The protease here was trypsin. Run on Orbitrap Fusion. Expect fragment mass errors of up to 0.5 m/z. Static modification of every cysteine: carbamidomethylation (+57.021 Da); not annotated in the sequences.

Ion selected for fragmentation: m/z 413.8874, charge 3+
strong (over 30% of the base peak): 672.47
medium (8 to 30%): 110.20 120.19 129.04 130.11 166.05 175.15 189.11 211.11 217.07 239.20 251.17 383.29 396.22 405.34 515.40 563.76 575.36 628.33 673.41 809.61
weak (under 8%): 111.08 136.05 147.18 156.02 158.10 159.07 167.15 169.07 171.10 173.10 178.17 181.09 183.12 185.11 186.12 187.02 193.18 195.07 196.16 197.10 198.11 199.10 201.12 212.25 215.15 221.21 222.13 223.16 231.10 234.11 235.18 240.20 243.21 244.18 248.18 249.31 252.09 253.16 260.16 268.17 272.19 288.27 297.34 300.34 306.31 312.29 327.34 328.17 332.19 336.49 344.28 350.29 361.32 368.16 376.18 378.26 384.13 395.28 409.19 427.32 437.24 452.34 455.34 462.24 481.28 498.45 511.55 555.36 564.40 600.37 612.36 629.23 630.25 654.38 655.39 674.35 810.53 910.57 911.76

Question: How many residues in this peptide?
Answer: It has 10 residues.

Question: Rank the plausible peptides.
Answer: ISETHPLTWR (almost certain)

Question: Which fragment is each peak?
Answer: {"immonium H": 110.20, "immonium W": 159.07, "y1": 175.15, "b2": 201.12, "y2": 361.32, "y6++": 405.34, "y3": 462.24, "y9++": 563.76, "y4": 575.36, "y5": 672.47, "y5 iso1": 673.41, "y6": 809.61, "y6 iso1": 810.53, "y7": 910.57, "y7 iso1": 911.76}

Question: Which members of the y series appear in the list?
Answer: y1, y2, y3, y4, y5, y6, y7 and y9.

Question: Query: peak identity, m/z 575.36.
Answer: m/z 575.36 is due to y4, that is, the last 4 residues (LTWR), charge 1+.

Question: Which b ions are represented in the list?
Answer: b2.